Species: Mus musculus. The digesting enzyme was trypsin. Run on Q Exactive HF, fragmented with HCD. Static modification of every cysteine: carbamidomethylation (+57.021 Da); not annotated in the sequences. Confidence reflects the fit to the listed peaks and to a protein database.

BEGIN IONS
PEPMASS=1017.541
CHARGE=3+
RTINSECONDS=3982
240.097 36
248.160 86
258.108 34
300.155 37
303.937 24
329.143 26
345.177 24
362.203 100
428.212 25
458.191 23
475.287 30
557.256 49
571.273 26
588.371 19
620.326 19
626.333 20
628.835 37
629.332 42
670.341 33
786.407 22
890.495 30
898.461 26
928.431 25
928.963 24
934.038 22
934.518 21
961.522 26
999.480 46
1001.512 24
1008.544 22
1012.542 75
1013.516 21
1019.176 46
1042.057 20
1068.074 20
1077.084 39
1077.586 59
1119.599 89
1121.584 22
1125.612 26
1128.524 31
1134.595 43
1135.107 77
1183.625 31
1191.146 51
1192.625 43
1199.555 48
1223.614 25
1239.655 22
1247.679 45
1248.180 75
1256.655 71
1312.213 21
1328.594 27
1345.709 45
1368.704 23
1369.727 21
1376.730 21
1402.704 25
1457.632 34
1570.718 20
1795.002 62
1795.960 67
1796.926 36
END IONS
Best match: VAEQELLDASERVQLLHTQNTSLINTK
Confidence: high, 99%
Share of listed intensity explained: 57% | Backbone bonds with an ion: 14 of 26 | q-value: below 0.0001 | From protein: Myosin-4 (Myh4, Q5SX39) | Protein positions: 1705-1731 | Organism: Mus musculus
Fragment annotation: 362.203 -> y3+, 1119.599 -> y10+, 248.160 -> y2+, 1135.107 -> y20++ M+1, 1248.180 -> y22++ M+1, 1256.655 -> y11+, 1077.586 -> y19++ M+1, 1191.146 -> y21++, 557.256 -> b5+, 1247.679 -> y22++, 1134.595 -> y20++, 629.332 -> y11++ M+1, 1077.084 -> y19++, 300.155 -> b3+, 628.835 -> y11++, 240.097 -> int EQ-H2O, 258.108 -> int EQ, 670.341 -> b6+, 890.495 -> y8+, 475.287 -> y4+, 898.461 -> b8+, 329.143 -> int AEQ, 428.212 -> b4+, 1223.614 -> b22-NH3++, 1001.512 -> y9-NH3+, 345.177 -> y3-NH3+, 458.191 -> int AEQE, 1369.727 -> y12+, 1312.213 -> y23++, 1068.074 -> y19-H2O++, 588.371 -> y5+, 620.326 -> y11-NH3++